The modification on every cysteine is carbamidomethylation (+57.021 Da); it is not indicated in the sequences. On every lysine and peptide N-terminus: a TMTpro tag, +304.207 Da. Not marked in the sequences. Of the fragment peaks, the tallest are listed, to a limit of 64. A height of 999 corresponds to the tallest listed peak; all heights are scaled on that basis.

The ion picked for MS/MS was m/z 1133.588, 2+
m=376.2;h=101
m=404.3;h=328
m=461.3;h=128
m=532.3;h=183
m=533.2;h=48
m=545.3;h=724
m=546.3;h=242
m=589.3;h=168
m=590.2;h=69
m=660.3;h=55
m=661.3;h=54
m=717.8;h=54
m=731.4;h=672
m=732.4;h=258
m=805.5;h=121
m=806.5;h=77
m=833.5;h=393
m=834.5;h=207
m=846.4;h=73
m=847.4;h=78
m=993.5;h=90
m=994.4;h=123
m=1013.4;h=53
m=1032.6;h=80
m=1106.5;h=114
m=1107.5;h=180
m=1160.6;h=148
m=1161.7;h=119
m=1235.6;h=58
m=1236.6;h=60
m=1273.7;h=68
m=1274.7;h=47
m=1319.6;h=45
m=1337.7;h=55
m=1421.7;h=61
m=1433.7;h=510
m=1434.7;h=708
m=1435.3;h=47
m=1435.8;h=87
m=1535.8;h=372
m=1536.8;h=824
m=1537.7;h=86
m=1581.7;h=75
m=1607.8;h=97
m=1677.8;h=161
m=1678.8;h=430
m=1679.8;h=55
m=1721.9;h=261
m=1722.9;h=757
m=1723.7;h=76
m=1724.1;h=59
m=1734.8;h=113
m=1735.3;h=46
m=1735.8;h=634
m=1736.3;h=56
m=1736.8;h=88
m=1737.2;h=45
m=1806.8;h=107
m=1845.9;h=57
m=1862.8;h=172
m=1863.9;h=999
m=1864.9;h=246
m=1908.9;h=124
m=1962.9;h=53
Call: VGAGPFPTELFDADGEALR, probability 99%
Elemental formula: C96[13C]7H157N23[15N]2O32; Organism: Streptomyces formicae; Measured neutral mass: 2265.161 Da; Residues whose order the peaks leave open: P5-F6, P7-T8, G15-R19
Explained peaks: 545.3: y5 | 731.4: y7 | 1433.7: y13 | 833.5: b6 | 1535.8: b12 | 404.3: b1 | 1721.9: b14 | 732.4: y7 isotope | 546.3: y5 isotope | 834.5: b6 isotope | 532.3: b3 | 1862.8: y18 | 589.3: b4 | 1677.8: y15 | 1160.6: b9 | 461.3: b2 | 805.5: a6 | 1161.7: b9 isotope | 1106.5: y10 | 1734.8: y16 | 376.2: a1 | 993.5: y9 | 846.4: y8 | 590.2: b4 isotope | 1273.7: b10 | 1235.6: y11 | 1845.9: y18-NH3 | 660.3: y6 | 533.2: b3 isotope | 1274.7: b10 isotope | 1319.6: y12-NH3

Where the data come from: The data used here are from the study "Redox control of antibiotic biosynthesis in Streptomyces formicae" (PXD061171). Sample species: Streptomyces formicae. Sample details: material: whole-cell biomass; medium: SFM agar; time: 5 days growth. Protease for the digest: trypsin. The instrument was Orbitrap Eclipse, and the fragmentation method was CID. Fragments were measured at unit resolution, so match them within 0.5 m/z.